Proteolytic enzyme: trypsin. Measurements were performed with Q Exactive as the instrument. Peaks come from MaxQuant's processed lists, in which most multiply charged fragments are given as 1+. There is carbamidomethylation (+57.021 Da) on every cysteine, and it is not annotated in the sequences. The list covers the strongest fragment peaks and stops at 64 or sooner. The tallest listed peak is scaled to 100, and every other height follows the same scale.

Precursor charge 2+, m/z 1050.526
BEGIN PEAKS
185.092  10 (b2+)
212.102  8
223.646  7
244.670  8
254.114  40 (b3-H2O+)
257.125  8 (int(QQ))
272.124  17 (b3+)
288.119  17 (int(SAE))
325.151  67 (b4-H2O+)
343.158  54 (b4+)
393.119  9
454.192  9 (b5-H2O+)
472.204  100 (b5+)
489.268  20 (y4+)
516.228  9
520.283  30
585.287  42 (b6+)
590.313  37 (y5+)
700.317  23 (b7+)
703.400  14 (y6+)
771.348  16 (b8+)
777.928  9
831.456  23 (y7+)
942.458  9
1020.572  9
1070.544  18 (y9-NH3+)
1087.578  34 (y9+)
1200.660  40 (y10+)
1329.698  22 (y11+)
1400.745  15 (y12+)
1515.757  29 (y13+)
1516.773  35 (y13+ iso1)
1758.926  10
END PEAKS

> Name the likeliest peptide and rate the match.
(ac)-AASAEIDAEIQQQLTNEVK (high)

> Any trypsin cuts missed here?
There are none.